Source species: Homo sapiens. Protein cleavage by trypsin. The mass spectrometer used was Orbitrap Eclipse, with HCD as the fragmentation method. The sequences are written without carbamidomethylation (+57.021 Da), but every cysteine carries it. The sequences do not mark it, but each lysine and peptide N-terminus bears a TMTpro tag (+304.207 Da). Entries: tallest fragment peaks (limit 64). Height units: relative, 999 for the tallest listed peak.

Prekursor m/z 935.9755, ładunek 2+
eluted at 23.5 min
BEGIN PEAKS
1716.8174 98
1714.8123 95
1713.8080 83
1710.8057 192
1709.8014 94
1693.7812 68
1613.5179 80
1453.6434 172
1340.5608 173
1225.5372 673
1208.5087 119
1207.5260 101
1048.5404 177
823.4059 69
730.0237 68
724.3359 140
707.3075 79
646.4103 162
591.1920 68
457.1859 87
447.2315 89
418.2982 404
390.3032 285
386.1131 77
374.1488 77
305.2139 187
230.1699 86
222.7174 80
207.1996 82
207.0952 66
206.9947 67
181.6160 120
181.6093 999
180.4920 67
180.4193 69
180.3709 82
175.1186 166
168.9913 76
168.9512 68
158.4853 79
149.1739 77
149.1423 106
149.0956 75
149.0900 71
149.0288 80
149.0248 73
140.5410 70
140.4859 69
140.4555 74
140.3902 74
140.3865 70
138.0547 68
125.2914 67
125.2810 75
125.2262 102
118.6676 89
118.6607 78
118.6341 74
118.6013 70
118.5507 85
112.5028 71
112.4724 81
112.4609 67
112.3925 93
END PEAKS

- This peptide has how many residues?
  The peptide is 13 residues long.

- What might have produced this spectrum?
  ILDQCNVYNSGQR (99%)

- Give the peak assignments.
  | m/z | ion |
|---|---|
| 175.12 | y1+ |
| 447.23 | y4+ |
| 724.34 | y6+ |
| 823.41 | y7+ |
| 1225.54 | y10+ |
| 1340.56 | y11+ |
| 1453.64 | y12+ |
| 418.30 | b1+ |
| 646.41 | b3+ |
| 1048.54 | b6+ |
| 707.31 | y6-NH3+ |
| 1207.53 | y10-H2O+ |
| 1208.51 | y10-NH3+ |
| 390.30 | a1+ |
| 374.15 | internal CNV |
| 305.21 | intact tag |

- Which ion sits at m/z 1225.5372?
  The peak at m/z 1225.5372 is assigned to y10+, which represents the last 10 residues (QCNVYNSGQR), charge 1+.

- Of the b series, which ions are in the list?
  b1, b3 and b6.

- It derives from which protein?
  Heterogeneous nuclear ribonucleoprotein U-like protein 2 (HNRNPUL2, Q1KMD3), residues 534 to 546.